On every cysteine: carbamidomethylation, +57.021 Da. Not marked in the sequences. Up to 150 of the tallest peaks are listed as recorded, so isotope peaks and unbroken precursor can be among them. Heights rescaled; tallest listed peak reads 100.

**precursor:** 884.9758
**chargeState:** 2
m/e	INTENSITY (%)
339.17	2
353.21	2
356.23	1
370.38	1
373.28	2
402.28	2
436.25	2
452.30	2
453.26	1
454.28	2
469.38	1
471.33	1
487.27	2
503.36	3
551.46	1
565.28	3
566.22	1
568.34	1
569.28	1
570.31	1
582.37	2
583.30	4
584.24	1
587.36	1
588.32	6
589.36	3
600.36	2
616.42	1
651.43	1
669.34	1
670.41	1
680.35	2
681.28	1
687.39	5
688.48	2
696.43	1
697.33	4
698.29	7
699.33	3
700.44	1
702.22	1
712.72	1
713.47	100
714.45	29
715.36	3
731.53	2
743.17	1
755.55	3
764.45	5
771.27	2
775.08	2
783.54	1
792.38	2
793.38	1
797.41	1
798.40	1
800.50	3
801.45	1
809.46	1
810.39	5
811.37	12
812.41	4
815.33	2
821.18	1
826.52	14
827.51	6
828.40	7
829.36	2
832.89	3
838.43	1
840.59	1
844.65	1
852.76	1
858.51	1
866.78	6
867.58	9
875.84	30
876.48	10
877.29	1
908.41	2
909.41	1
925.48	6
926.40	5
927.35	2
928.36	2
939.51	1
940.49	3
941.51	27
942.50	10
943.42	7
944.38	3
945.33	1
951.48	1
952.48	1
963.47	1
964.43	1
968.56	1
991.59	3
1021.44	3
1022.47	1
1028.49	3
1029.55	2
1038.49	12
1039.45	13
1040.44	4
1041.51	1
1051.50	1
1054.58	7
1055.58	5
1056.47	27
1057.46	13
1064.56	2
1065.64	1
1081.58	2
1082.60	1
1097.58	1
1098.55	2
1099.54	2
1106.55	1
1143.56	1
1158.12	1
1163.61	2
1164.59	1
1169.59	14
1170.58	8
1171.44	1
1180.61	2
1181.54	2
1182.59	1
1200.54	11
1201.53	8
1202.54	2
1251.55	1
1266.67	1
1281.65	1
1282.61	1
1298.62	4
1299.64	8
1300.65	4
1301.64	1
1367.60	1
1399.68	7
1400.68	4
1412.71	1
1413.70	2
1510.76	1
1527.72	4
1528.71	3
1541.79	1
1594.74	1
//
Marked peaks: y4 = 503.36; y6 = 713.47; y7 = 826.52; y8 = 941.51; y9 = 1054.58; y10 = 1169.59; y11 = 1298.62; y12 = 1399.68; y13 = 1527.72; y13^2 = 764.45; b7 = 828.40; b8 = 943.42; b9 = 1056.47; b5-NH3 = 583.30; b6-H2O = 697.33; b6-NH3 = 698.29; b7-H2O = 810.39; b7-NH3 = 811.37; b8-H2O = 925.48; b9-H2O = 1038.49; b9-NH3 = 1039.45; a6 = 687.39; a9 = 1028.49; p-H2O^2 = 875.84; b5-NH3 M+1 = 584.24; b6-NH3 M+1 = 699.33; y6 M+1 = 714.45; b7-NH3 M+1 = 812.41; y7 M+1 = 827.51; b7 M+1 = 829.36; y8 M+1 = 942.50; b8 M+1 = 944.38; b9-NH3 M+1 = 1040.44; y9 M+1 = 1055.58; b9 M+1 = 1057.46; y10 M+1 = 1170.58; y12 M+1 = 1400.68; y13 M+1 = 1528.71
Shortlist: {"QIQTEDIDIPLTQVR": 0.99}
Modified residues: none
Elemental formula: C76H129N21O27
Theoretical neutral mass: 1767.9367 Da
Precursor mass error: +0.2 ppm
Source protein: F-ATPase gamma subunit (KP509_22G059100, A0A8T2S5K9)
Species: Ceratopteris richardii
Precursor neutral mass: 1767.937 Da
Order taken from the database: Q1-I2, P10-L11, T12-R15

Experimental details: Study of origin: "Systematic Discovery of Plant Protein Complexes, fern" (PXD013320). Organism(s): Ceratopteris richardii. Conditions of this sample: run type: fraction series; material: frond extract; extract: native extract, size exclusion chromatography. Proteolysis: trypsin. Tandem mass spectra were obtained on Orbitrap Fusion. Expect fragment mass errors of up to 0.5 m/z.